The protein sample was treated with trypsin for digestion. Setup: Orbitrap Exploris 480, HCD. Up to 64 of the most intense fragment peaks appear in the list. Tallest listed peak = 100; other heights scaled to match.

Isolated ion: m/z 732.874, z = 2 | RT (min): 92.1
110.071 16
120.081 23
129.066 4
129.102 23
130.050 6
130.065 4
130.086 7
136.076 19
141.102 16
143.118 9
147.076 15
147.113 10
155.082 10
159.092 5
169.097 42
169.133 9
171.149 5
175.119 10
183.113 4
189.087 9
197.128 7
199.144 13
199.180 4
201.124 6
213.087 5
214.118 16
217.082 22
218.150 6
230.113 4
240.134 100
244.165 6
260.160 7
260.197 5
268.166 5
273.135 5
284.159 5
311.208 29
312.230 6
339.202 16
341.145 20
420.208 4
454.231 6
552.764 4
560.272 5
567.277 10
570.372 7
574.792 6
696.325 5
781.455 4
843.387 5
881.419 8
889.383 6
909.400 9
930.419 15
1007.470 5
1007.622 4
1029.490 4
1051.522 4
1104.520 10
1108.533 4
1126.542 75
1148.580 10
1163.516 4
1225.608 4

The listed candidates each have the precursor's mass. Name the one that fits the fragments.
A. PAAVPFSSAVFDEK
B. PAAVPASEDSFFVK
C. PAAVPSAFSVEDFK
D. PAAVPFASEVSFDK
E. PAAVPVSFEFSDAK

Choose E, PAAVPVSFEFSDAK. Ion types: b and y; matched: 7 for A, 7 for B, 7 for C, 7 for D and 13 for E.

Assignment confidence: 99%
What each peak is: y1 +K (147.113), y2 +A (218.150), y4 +SD (420.208), y5 +F (567.277), y6 +E (696.325), y7 +F (843.387), y8 +S (930.419), y9 +V (1029.490), y10 +P (1126.542), y11 +V (1225.608), b2 +PA (169.097), b3 +A (240.134), b4 +V (339.202), y1-H2O (129.102), y1-NH3 (130.086), y2-NH3 (201.124), y10-H2O (1108.533), a2 (141.102), a4 (311.208), internal-VP-CO (169.133), internal-VP (197.128), internal-AVP (268.166), internal-PVS (284.159), internal-PVSFE (560.272), immonium F (120.081)